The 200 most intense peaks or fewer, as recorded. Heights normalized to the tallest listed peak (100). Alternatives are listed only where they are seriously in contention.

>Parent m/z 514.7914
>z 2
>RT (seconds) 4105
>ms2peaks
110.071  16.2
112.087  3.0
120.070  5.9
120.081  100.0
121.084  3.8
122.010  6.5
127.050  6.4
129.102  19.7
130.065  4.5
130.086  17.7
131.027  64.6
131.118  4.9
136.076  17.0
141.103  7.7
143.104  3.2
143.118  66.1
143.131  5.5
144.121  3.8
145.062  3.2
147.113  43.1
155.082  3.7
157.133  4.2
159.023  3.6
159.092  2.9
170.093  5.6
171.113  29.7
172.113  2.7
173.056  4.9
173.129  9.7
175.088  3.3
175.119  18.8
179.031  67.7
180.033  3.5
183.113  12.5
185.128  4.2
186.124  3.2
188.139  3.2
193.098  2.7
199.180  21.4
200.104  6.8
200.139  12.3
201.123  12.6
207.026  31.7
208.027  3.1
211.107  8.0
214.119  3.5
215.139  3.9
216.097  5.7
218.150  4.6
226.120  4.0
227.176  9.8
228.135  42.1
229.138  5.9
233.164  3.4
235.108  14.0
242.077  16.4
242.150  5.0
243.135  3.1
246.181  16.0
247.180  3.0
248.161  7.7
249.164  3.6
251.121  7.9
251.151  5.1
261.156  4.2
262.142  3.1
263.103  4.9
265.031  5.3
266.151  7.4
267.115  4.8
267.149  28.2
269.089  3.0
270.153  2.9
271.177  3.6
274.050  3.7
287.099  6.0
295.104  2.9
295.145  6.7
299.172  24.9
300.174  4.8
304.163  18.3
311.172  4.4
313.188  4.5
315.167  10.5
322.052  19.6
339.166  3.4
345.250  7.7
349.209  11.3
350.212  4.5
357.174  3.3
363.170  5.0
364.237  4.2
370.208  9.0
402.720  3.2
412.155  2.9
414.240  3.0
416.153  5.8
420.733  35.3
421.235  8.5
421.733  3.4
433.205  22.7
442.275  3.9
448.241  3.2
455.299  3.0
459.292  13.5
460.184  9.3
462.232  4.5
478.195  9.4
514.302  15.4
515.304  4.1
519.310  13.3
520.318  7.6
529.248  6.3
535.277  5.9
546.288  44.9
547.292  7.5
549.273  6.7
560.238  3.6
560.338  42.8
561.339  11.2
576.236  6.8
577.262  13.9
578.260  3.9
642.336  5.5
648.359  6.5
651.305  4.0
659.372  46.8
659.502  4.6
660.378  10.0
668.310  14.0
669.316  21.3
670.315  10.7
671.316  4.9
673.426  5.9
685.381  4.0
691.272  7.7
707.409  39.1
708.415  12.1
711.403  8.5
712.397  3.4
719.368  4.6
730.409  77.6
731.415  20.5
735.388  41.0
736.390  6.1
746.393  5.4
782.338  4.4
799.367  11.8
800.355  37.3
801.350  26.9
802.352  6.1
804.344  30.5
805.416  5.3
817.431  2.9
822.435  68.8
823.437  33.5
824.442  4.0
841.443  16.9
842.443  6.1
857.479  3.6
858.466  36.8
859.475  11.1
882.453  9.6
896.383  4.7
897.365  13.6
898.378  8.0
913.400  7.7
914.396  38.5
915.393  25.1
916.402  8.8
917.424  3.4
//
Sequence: GLQALLEER
Certainty: 99%
Next best: none in contention
Mods: none
Calculated mass: 1027.5662 Da
Mass error: +2.0 ppm
Bond coverage: 7 of 8
Source protein: Coiled-coil and C2 domain-containing protein 1B (Cc2d1b, Q5FVK6)
Residues: 166-174
Neutral mass: 1027.568 Da
Order not fixed by the main ion series: G1-L2
Peak labels:
ion	m/z
Imm-R-NH3	112.087
a_2	143.118
a_2 13C	144.121
b_2	171.113
y_1	175.119
a_3	271.177
b_3	299.172
b_3 13C	300.174
y_2	304.163
internal-LQA	313.188
b_4	370.208
y_7-H2O(2+)	420.733
y_7-H2O(2+) 13C	421.235
y_7-H2O(2+) 13C2	421.733
y_3	433.205
y_4	546.288
y_4 13C	547.292
y_5	659.372
y_5 13C	660.378
b_7-H2O	707.409
b_7-H2O 13C	708.415
y_6-H2O	712.397
y_6	730.409
y_6 13C	731.415
y_7-NH3	841.443
y_7-NH3 13C	842.443
y_7	858.466
y_7 13C	859.475

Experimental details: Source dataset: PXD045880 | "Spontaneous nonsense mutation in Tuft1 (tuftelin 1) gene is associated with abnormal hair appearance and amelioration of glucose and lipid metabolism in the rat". The sample was sourced from Rattus norvegicus. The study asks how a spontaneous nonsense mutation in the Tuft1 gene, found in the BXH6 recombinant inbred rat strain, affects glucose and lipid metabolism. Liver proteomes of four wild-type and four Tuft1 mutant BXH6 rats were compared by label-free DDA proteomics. Proteins were digested with trypsin. Spectra were acquired by HCD fragmentation; the instrument was Orbitrap Exploris 480.